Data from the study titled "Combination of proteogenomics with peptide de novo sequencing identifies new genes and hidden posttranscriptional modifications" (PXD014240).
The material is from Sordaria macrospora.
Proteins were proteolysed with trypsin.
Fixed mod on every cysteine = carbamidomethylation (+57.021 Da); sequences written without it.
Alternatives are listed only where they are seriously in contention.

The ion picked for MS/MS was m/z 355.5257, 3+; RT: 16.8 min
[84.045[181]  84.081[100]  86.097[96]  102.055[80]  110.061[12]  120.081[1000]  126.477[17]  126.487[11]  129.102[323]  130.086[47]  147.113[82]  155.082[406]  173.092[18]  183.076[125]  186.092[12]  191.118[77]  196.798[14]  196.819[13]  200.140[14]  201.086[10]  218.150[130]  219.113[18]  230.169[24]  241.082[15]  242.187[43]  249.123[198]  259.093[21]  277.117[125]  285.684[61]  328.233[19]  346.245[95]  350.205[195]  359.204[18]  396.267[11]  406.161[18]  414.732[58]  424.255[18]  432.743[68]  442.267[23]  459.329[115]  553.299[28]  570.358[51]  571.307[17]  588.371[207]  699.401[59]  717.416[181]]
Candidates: {"EAFEELKAK": "99%"}
Calculated mass: 1063.5550 Da
Mass error: +0.3 ppm
Bonds covered: 7 of 8
Taxon: Sordaria macrospora
Fragment matches: 147.113 (y1), 218.150 (y2), 346.245 (y3), 459.329 (y4), 230.169 (y4++), 588.371 (y5), 717.416 (y6), 432.743 (y7++), 201.086 (b2), 129.102 (y1-H2O), 130.086 (y1-NH3), 200.140 (y2-H2O), 328.233 (y3-H2O), 570.358 (y5-H2O), 285.684 (y5-H2O++), 699.401 (y6-H2O), 350.205 (y6-H2O++), 183.076 (b2-H2O), 102.055 (a1), 173.092 (a2), 191.118 (int AF-CO), 219.113 (int AF), 241.082 (int EE-H2O), 242.187 (int LK), 249.123 (int FE-CO), 259.093 (int EE), 277.117 (int FE), 406.161 (int FEE), 442.267 (int ELKA), 84.045 (E-H2O immonium), 84.081 (K-NH3 immonium), 86.097 (L/I immonium), 120.081 (F immonium)